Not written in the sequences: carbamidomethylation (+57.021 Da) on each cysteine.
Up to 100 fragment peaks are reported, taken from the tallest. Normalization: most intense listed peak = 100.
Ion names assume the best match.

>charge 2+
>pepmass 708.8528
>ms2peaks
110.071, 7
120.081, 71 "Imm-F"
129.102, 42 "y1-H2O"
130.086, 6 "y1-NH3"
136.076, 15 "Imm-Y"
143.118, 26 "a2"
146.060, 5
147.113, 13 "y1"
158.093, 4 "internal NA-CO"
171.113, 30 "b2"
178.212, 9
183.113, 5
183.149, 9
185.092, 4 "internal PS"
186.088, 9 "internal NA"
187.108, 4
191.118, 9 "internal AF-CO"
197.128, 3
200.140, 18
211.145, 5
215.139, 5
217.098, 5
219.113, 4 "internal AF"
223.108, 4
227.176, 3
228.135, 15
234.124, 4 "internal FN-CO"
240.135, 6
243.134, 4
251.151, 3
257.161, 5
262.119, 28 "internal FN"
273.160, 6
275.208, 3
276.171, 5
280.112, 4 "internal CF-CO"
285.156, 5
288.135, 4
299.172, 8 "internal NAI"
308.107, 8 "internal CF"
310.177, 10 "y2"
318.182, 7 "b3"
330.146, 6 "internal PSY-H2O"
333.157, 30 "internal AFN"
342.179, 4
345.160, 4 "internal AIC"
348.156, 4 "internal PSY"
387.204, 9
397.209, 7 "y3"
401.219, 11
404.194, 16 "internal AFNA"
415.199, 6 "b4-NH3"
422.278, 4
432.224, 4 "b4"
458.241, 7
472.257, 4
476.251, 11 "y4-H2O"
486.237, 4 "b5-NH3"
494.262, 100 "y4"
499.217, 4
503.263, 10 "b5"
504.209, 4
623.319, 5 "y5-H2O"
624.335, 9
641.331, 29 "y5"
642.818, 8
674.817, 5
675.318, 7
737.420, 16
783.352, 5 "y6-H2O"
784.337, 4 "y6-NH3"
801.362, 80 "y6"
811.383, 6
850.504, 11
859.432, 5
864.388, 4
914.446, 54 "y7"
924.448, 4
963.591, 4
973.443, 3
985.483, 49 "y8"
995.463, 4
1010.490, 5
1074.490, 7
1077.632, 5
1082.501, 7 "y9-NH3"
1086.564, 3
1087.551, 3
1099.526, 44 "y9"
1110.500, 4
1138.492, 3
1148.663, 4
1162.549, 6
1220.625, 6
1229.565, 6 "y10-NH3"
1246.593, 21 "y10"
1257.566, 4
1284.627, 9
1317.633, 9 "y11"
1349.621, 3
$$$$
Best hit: VAFNAICFPSYK
Assignment confidence: 99%
Other contenders: none
Modified residues: only the fixed ones
Calculated monoisotopic mass: 1415.6908 Da
Share of listed intensity explained: 71%
Bonds covered: 11 of 11
Neutral mass: 1415.691 Da

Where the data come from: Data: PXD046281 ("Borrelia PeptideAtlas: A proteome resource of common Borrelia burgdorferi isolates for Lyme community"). Organism of origin: Borreliella burgdorferi. The sample: run type: fraction series; strain: B31-5A4; extract: total proteome, high pH reversed-phase fractionation; fraction: fraction 1.